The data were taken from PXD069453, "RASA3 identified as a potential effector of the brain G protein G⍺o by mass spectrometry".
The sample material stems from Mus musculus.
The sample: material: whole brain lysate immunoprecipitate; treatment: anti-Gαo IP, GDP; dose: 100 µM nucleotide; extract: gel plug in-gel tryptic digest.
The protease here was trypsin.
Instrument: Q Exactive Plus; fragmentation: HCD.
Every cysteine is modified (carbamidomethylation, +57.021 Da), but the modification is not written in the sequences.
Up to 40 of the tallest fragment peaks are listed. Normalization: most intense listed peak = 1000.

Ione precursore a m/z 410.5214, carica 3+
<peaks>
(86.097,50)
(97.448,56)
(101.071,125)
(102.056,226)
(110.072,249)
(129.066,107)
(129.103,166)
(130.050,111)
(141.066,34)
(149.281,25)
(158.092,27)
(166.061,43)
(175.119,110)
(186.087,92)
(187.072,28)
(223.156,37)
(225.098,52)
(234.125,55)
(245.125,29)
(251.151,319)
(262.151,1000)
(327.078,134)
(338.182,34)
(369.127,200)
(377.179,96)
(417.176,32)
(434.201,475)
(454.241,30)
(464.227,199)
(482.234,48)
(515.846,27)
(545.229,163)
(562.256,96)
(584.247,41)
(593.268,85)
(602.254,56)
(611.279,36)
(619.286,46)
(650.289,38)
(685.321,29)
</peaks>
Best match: LHSGSEGQGDSR (confidence 99%)
Chemical formula: C47H76N18O21
Explained intensity: 79%
Cleavages seen: 9 of 11
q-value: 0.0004
Taxon: Mus musculus
Observed mass: 1228.542 Da
Order not shown by the fragments: L1-H2, G4-S5
What each peak is:
86.097: imm(L/I)
101.071: imm(Q)
102.056: imm(E)
110.072: imm(H)
158.092: y1-NH3
175.119: y1
186.087: GQ internal
187.072: EG internal
223.156: a2
225.098: HS internal
245.125: y2-NH3
251.151: b2
262.151: y2
338.182: b3
377.179: y3
417.176: y4-NH3
434.201: y4
454.241: a5
464.227: b5-H2O
482.234: b5
545.229: y5-NH3
562.256: y5
593.268: b6-H2O
602.254: y6-NH3
611.279: b6
619.286: y6
650.289: b7-H2O